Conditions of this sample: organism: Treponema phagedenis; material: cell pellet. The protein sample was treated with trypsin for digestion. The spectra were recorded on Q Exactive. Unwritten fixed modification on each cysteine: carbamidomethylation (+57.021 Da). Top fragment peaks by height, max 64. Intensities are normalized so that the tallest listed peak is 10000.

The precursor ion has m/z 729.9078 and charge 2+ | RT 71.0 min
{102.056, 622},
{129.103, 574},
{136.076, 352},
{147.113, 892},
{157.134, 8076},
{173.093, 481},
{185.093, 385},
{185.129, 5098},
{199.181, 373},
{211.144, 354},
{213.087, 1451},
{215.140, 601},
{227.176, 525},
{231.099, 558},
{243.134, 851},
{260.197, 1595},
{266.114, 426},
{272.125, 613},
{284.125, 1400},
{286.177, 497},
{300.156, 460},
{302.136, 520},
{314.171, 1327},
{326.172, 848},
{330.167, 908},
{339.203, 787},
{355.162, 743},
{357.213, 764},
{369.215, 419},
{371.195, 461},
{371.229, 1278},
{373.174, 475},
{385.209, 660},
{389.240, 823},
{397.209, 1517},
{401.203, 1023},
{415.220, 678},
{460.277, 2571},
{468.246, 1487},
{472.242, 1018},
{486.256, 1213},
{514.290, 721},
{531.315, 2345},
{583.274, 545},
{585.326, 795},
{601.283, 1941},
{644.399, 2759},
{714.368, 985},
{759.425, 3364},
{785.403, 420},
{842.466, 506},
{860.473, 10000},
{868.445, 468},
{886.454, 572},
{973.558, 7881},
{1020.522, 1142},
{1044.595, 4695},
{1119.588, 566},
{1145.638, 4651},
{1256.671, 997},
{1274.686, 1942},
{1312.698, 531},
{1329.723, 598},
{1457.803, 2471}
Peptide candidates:
- ALETAITDLAAELK, confident
Chemical formula: C64H111N15O23 | Explained intensity: 81% | Backbone bonds with an ion: 12 of 13 | Protein match: Basic membrane protein (tpn39b, A0A0B7GTT8) | Measured neutral mass: 1457.801 Da
Explained peaks: 860.47 = y8, 157.13 = a2, 973.56 = y9, 185.13 = b2, 1044.60 = y10, 1145.64 = y11, 759.43 = y7, 644.40 = y6, 460.28 = y4, 531.32 = y5, 1274.69 = y12, 260.20 = y2, 397.21 = b4-H2O, 468.25 = b5-H2O, 213.09 = ET-H2O internal, 284.13 = ETA-H2O internal, 314.17 = b3, 371.23 = y3-H2O, 486.26 = b5, 401.20 = AITD internal, 1256.67 = y12-H2O, 330.17 = ITD internal, 147.11 = y1, 243.13 = LE internal, 389.24 = y3, 514.29 = y5-NH3, 415.22 = b4, 385.21 = LAAE internal, 102.06 = immonium E, 272.13 = AAE internal, 215.14 = IT internal, 129.10 = y1-H2O, 231.10 = ET internal, 1312.70 = b13, 302.14 = ETA internal, 842.47 = y8-H2O, 286.18 = a3, 173.09 = TA internal, 371.20 = DLAA internal, 300.16 = DLA internal